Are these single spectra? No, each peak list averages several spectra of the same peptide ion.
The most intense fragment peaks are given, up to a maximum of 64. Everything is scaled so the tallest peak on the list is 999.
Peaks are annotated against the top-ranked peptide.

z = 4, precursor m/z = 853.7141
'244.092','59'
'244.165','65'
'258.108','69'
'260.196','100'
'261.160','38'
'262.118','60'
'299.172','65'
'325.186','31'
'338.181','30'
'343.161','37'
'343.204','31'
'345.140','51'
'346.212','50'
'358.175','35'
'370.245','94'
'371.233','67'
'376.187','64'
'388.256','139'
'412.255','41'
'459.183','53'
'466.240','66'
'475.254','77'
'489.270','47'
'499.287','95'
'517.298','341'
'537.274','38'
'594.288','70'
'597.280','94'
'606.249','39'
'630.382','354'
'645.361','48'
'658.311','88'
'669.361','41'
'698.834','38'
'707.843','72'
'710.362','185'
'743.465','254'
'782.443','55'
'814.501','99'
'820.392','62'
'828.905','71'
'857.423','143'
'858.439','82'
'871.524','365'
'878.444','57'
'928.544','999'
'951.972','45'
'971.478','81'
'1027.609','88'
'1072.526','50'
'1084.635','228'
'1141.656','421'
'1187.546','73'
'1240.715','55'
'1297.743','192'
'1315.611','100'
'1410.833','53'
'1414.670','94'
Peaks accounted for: 244.092 [int. DQ]; 258.108 [int. EQ]; 260.196 [y2]; 261.160 [int. LF]; 262.118 [int. FN]; 299.172 [int. GGAL]; 338.181 [b3]; 343.161 [int. DQV]; 345.140 [int. TDQ]; 346.212 [int. VFV]; 358.175 [int. EVF-H2O]; 370.245 [y3-H2O]; 371.233 [y3-NH3]; 376.187 [int. EVF]; 388.256 [y3]; 459.183 [int. NTDQ]; 466.240 [b4]; 475.254 [int. EVFV]; 489.270 [int. IEVF]; 499.287 [y4-H2O]; 517.298 [y4]; 597.280 [b5]; 630.382 [y5]; 658.311 [b11^2]; 698.834 [b12-H2O^2]; 707.843 [b12^2]; 710.362 [b6]; 743.465 [y6]; 814.501 [y7]; 820.392 [b14-NH3^2]; 828.905 [b14^2]; 857.423 [b7]; 858.439 [b7 13C]; 871.524 [y8]; 878.444 [b15^2]; 928.544 [y9]; 951.972 [b16^2]; 971.478 [b8]; 1027.609 [y10]; 1072.526 [b9]; 1084.635 [y11]; 1141.656 [y12]; 1187.546 [b10]; 1240.715 [y13]; 1297.743 [y14]; 1315.611 [b11]; 1410.833 [y15]; 1414.670 [b12]
Putative IDs:
1) VTHQMLFNTDQVIEVFVIGVGGVGGALLEQLK: 99%
PTMs: none
Elemental formula: C155H251N39O45S
Matched intensity: 93%
Order taken from the database: V1-H3, I13-E14, L31-K32

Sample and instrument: Sampled organism(s): Escherichia coli. Ion dissociation was performed by HCD.